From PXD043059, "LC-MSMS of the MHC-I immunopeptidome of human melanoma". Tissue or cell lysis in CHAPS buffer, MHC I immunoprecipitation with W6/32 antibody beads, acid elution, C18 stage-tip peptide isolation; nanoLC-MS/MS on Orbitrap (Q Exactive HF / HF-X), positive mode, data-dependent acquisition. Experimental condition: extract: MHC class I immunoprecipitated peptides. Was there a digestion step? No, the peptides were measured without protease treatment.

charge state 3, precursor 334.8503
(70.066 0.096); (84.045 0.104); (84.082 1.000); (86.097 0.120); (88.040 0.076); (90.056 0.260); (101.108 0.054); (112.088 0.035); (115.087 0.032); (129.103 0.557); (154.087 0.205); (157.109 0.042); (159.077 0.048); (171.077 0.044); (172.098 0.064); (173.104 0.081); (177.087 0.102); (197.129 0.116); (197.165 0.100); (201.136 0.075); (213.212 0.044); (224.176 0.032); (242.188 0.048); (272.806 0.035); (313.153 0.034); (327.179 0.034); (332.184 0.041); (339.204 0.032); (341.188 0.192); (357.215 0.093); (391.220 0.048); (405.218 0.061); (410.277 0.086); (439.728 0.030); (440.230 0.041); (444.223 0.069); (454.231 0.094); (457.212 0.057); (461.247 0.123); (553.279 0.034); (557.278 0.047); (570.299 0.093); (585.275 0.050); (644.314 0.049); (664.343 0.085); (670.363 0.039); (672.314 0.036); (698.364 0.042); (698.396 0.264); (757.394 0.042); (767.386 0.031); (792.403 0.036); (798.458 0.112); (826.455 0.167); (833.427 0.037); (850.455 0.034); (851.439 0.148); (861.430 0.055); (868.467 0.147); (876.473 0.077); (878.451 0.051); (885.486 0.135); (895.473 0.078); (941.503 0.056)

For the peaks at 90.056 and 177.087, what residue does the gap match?
The gap equals 87.031 and corresponds to serine (S), which has a residue mass of 87.032.

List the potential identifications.
KLDNARQSA
Chance of being right: 99%

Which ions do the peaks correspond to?
84.08 -> imm. K-NH3, 698.40 -> b6, 90.06 -> y1, 341.19 -> b6-NH3++, 826.46 -> b7, 461.25 -> y4, 86.10 -> imm. L/I, 798.46 -> a7, 84.05 -> imm. Q-NH3, 177.09 -> y2, 454.23 -> b4-NH3, 357.22 -> b3, 895.47 -> b8-H2O, 88.04 -> imm. D, 444.22 -> y4-NH3, 405.22 -> b7-NH3++, 101.11 -> a1, 242.19 -> b2, 159.08 -> y2-H2O, 112.09 -> imm. R-NH3, 339.20 -> b3-H2O, 224.18 -> b2-H2O

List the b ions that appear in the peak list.
b2, b3, b6 and b7.

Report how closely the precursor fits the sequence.
Since the calculated m/z is 334.8491, the error works out to +3.6 ppm.

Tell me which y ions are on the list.
y1, y2 and y4.